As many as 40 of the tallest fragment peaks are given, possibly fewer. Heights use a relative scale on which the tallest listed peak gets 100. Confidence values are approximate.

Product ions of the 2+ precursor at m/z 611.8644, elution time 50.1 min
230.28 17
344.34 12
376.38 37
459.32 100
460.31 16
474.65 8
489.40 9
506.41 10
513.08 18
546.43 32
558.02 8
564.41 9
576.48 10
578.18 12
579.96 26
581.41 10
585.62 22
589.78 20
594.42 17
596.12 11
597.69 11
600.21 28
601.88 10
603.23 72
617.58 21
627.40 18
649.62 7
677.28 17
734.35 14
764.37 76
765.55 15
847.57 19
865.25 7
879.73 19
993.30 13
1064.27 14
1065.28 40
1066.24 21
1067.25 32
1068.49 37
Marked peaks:
376.38	y1
489.40	y2
546.43	y3
617.58	y4
764.37	y5
879.73	y6
344.34	b1
459.32	b2
677.28	b4
734.35	b5
847.57	b6
649.62	a4
603.23	precursor-H2O^2
460.31	b2 isotope
765.55	y5 isotope
Suggested sequence: (+229.16)-NDFAGLK(+229.16) 0.99
Modifications: a TMT 6/10/11-plex tag on the N-terminus and a TMT 6/10/11-plex tag on K7; Precursor error: +1.6 ppm; Protein: Slit homolog 1 protein (SLIT1, O75093); Residues: 79-85; Order not shown by the fragments: none

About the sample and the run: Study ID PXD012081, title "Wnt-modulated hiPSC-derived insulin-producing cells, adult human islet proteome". Sample source (organism): Homo sapiens. Conditions of this sample: run type: fraction series; material: hiPSC-derived pancreatic endocrine cells and adult pancreatic islets (mixed in TMT pool); extract: basic pH reversed-phase peptide fraction. The peptides come from proteins digested with trypsin. MS2 spectra: CID, acquired on Orbitrap Fusion. MS2 resolution: low (0.5 m/z tolerance).